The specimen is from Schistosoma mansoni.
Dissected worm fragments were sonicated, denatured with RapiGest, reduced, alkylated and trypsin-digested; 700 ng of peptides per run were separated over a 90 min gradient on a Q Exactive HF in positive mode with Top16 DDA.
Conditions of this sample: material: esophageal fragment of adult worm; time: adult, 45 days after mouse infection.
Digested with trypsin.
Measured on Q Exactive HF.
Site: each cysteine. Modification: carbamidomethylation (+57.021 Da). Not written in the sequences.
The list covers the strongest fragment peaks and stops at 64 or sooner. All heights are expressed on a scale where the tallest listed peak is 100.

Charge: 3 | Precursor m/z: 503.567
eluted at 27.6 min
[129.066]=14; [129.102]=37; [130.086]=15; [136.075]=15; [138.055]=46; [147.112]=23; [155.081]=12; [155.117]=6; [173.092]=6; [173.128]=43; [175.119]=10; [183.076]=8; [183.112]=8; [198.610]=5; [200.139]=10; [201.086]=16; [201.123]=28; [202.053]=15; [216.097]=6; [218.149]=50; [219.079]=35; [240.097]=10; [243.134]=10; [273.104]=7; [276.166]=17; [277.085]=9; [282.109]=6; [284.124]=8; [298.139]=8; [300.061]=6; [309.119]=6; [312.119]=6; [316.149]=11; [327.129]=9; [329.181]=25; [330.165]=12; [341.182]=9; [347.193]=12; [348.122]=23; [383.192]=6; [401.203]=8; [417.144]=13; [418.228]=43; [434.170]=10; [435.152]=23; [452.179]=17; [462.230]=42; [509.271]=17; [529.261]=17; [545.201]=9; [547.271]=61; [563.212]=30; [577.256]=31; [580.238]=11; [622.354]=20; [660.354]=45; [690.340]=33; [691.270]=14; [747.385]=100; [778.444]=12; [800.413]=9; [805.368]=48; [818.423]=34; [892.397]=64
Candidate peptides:
#1 AM[+15.9949]ESQQASLEAEAK - very high, 99%
Mods: oxidation on M2
Theoretical neutral mass: 1507.6824 Da
Explained intensity: 57%
Cleavages seen: 12 of 13
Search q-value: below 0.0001
Order not shown by the fragments: A1-M2
What each peak is:
y1+	147.112
y2+	218.149
y3+	347.193
y4+	418.228
y5+	547.271
y6+	660.354
y7+	747.385
y8+	818.423
b2+	219.079
b3+	348.122
b4+	435.152
b5+	563.212
b6+	691.270
y1-H2O+	129.102
y1-NH3+	130.086
y2-H2O+	200.139
y2-NH3+	201.123
y3-H2O+	329.181
y3-NH3+	330.165
y4-NH3+	401.203
y5-H2O+	529.261
y8-H2O+	800.413
b2-CH4SO+	155.081
b3-CH4SO+	284.124
b4-H2O+	417.144
b5-H2O+	545.201
EA-CO internal	173.092
EA-H2O internal	183.076
EA internal	201.086
SQ internal	216.097
LE internal	243.134
M[+15.9949]E internal	277.085
Apparently also in the isolation window: LSDLDGETR (2+, m/z 503.25): y1+ 175.119, y2+ 276.166, b3+ 316.149, y4+ 462.230, y5+ 577.256, y6+ 690.340, y7+ 805.368, y8+ 892.397